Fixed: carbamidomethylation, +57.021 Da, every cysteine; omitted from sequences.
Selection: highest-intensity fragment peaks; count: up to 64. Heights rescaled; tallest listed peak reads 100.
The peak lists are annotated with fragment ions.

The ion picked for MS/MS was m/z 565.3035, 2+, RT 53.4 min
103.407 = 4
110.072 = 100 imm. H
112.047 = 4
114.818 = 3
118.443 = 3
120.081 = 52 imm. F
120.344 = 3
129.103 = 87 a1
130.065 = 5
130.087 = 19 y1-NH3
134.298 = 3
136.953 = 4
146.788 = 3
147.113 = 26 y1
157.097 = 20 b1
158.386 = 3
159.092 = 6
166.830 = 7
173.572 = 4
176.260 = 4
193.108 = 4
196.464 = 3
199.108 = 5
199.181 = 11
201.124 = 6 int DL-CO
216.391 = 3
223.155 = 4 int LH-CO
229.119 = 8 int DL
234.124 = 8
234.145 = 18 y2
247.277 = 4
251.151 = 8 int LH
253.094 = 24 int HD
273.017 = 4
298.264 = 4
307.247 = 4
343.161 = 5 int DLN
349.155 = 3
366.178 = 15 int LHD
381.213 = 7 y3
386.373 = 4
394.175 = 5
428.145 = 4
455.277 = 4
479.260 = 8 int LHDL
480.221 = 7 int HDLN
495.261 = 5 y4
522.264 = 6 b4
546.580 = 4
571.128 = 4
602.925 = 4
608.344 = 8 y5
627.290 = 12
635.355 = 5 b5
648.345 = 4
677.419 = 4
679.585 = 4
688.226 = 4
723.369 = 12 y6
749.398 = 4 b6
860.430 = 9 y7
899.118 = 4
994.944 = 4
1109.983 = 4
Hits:
1) [Carbamyl]-LLHDLNFSK: 0.99
Modified residues: carbamylation on the N-terminus | Molecular formula: C51H80N14O15 | Monoisotopic mass: 1128.5928 Da | Precursor error: -0.3 ppm | Backbone bonds with an ion: 8 of 8 | Neutral mass: 1128.592 Da

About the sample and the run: The specimen is from Homo sapiens. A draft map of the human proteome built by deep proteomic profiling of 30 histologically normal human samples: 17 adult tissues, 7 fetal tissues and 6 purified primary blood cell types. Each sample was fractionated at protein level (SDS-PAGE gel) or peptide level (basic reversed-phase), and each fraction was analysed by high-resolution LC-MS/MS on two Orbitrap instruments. Sample conditions: clinical group: histologically normal; time: adult; material: monocytes; extract: basic reversed-phase peptide fractionation; method: basic reversed-phase fractionation, LTQ Orbitrap Velos; fraction: 17. Enzyme used for proteolysis: trypsin. For these spectra the fragmentation method was HCD.